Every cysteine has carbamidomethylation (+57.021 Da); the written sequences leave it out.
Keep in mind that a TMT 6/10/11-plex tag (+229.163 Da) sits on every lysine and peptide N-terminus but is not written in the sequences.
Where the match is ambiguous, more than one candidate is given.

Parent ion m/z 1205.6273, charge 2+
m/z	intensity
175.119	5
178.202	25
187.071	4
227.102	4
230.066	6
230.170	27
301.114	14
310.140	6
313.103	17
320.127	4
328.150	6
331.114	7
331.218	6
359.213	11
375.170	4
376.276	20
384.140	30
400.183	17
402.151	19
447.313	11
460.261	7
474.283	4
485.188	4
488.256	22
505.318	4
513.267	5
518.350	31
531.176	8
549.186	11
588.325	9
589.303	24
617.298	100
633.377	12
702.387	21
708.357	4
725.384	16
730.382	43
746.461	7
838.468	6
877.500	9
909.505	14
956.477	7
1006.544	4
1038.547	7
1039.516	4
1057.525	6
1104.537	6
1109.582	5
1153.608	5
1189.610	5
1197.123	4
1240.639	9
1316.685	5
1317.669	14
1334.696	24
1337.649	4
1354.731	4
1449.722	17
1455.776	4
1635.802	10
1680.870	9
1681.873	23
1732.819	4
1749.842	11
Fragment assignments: 376.276 y1 +K, 447.313 y2 +A, 518.350 y3 +A, 633.377 y4 +D, 746.461 y5 +L, 877.500 y6 +M, 1006.544 y7 +E, 1153.608 y8 +F, 1240.639 y9 +S, 1680.870 y13, 359.213 b1 +E, 488.256 b2 +E, 617.298 b3 +E, 730.382 b4 +I, 956.477 b6 +PE, 1057.525 b7 +T, 1039.516 b7-H2O, 331.218 a1, 460.261 a2, 589.303 a3, 702.387 a4, 1197.123 parent-NH3^2+, 187.071 DA internal, 227.102 PE internal, 310.140 PET-H2O internal, 328.150 PET internal, 230.170 tag ion
Proposed peptide: EEEIPETISFEMLDAAK (prob. 99%)
Molecular formula: C101[13C]8H174N20[15N]2O36S
Calculated mass: 2409.2391 Da
Error: +0.4 ppm
Bond coverage: 15 of 16
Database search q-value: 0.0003
Organism: Mus musculus
Precursor neutral mass: 2409.240 Da

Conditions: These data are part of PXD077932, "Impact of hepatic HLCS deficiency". The biological source of the sample is Mus musculus. The sample: run type: fraction series; material: liver; genotype: Hlcs floxed; time: 24 h fasted; tmt mix: eGFP-injected control and iCre-injected Hlcs liver knockout; fraction: 17. Cleavage enzyme: trypsin. Measured on Orbitrap Fusion Lumos (HCD).